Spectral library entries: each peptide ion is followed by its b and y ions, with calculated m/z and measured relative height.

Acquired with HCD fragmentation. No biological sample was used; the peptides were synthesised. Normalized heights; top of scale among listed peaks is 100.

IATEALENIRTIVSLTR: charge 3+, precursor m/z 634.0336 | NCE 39
175.119=34 <y1>
185.128=42 <b2>
276.167=5 <y2>
286.176=6 <b3>
389.251=3 <y3>
415.219=4 <b4>
473.296=3 <y8(2+)>
476.283=14 <y4>
486.256=2 <b5>
529.838=6 <y9(2+)>
575.351=13 <y5>
586.859=28 <y10(2+)>
651.380=28 <y11(2+)>
688.435=7 <y6>
707.922=45 <y12(2+)>
743.441=100 <y13(2+)>
789.483=20 <y7>
807.962=44 <y14(2+)>
858.486=88 <y15(2+)>
863.491=10 <b16(2+)>
894.005=58 <y16(2+)>

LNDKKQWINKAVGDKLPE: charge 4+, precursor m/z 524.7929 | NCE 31
148.060=3 <y1>
228.134=9 <b2>
245.113=100 <y2>
300.179=1 <b5(2+)>
343.161=4 <b3>
358.197=6 <y3>
364.208=3 <b6(2+)>
379.208=3 <y7(2+)>
447.254=7 <b11(3+)>
457.248=3 <b7(2+)>
478.774=2 <y9(2+)>
480.277=5 <b12(3+)>
513.790=5 <b8(2+)>
535.796=5 <y10(2+)>
537.626=2 <b14(3+)>
542.638=3 <y14(3+)>
570.812=3 <b9(2+)>
580.325=10 <b15(3+)>
585.337=10 <y15(3+)>
592.338=7 <y11(2+)>
599.351=4 <b5>
601.319=3 <y5>
618.019=13 <b16(3+)>
623.679=18 <y16(3+)>
634.859=10 <b10(2+)>
658.341=19 <y6>
661.693=41 <y17(3+)>
670.378=8 <b11(2+)>
685.377=5 <y12(2+)>
727.410=1 <b6>
749.407=3 <y13(2+)>
757.409=8 <y7>
805.936=2 <b14(2+)>
813.454=9 <y14(2+)>
828.446=4 <y8>
869.984=14 <b15(2+)>
913.489=2 <b7>

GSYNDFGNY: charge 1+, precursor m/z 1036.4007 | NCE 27
145.061=2 <b2>
182.081=4 <y1>
296.124=35 <y2>
308.124=15 <b3>
353.146=21 <y3>
422.167=26 <b4>
500.214=55 <y4>
537.194=100 <b5>
615.241=14 <y5>
684.262=75 <b6>
729.284=17 <y6>
741.284=38 <b7>
855.327=27 <b8>
892.347=9 <y7>

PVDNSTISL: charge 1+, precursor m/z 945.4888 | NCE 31
197.128=35 <b2>
312.155=98 <b3>
426.198=95 <b4>
513.230=100 <b5>
614.278=50 <b6>
727.362=15 <b7>
814.394=9 <b8>

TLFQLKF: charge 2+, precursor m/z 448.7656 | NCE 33
166.086=23 <y1>
215.139=64 <b2>
294.181=83 <y2>
341.700=5 <y5(2+)>
362.207=5 <b3>
407.265=50 <y3>
490.266=5 <b4>
535.324=24 <y4>
682.392=100 <y5>
795.476=6 <y6>

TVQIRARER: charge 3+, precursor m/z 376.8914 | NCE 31
175.119=41 <y1>
201.123=13 <b2>
266.154=6 <y4(2+)>
304.162=4 <y2>
329.182=2 <b3>
344.204=2 <y5(2+)>
400.746=13 <y6(2+)>
413.256=6 <b7(2+)>
442.266=2 <b4>
464.775=100 <y7(2+)>
477.778=6 <b8(2+)>
514.310=33 <y8(2+)>

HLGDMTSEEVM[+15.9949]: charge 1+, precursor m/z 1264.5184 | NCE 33
251.150=78 <b2>
423.199=74 <b4>
554.239=35 <b5>
655.287=22 <b6>
742.319=20 <b7>
871.361=41 <b8>
1000.404=100 <b9>
1099.472=46 <b10>

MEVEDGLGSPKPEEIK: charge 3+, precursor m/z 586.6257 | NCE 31
147.113=40 <y1>
260.197=36 <y2>
261.090=98 <b2>
360.159=8 <b3>
389.239=4 <y3>
492.772=6 <y9(2+)>
577.824=34 <y11(2+)>
615.335=30 <y5>
635.338=44 <y12(2+)>
699.859=64 <y13(2+)>
749.393=100 <y14(2+)>
813.915=40 <y15(2+)>
840.483=32 <y7>
927.515=8 <y8>
984.536=34 <y9>
1097.620=4 <y10>
1154.642=6 <y11>
1269.668=8 <y12>

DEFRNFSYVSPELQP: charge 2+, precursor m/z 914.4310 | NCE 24
116.071=15 <y1>
244.129=10 <y2>
357.213=12 <y3>
548.246=3 <b4>
579.764=7 <b9(2+)>
583.309=31 <y5>
623.280=10 <b10(2+)>
670.341=26 <y6>
671.807=4 <b11(2+)>
736.328=20 <b12(2+)>
792.870=20 <b13(2+)>
809.358=8 <b6>
856.899=33 <b14(2+)>
896.390=17 <b7>
1059.453=20 <b8>
1158.521=100 <b9>
1245.553=83 <b10>
1471.649=11 <b12>
1584.733=8 <b13>

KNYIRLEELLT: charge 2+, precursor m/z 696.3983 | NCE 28
120.066=7 <y1>
233.150=16 <y2>
243.145=3 <b2>
406.208=2 <b3>
459.264=3 <b7(2+)>
519.293=1 <b4>
523.785=24 <b8(2+)>
580.327=100 <b9(2+)>
636.869=91 <b10(2+)>
675.394=3 <b5>
788.478=2 <b6>
873.504=3 <y7>
917.520=5 <b7>
986.588=2 <y8>
1046.563=9 <b8>
1149.651=6 <y9>
1159.647=19 <b9>
1263.694=6 <y10>
1272.731=2 <b10>

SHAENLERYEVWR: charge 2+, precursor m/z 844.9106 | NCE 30
175.119=100 <y1>
225.098=67 <b2>
460.267=33 <y3>
1229.555=33 <b10>

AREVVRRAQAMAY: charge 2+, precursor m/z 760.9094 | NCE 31
182.081=18 <y1>
228.146=59 <b2>
253.118=18 <y2>
357.188=41 <b3>
434.267=56 <b7(2+)>
469.786=18 <b8(2+)>
533.815=26 <b9(2+)>
555.325=21 <b5>
569.334=21 <b10(2+)>
582.819=18 <y10(2+)>
634.854=44 <b11(2+)>
647.340=26 <y11(2+)>
670.372=100 <b12(2+)>
711.426=29 <b6>
810.393=62 <y7>
1164.631=32 <y10>
1293.673=32 <y11>

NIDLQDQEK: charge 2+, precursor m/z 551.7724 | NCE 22
147.113=2 <y1>
228.134=55 <b2>
276.155=2 <y2>
343.161=14 <b3>
404.214=2 <y3>
456.245=5 <b4>
494.751=9 <y8(2+)>
519.241=9 <y4>
584.304=2 <b5>
647.299=13 <y5>
760.384=13 <y6>
875.411=100 <y7>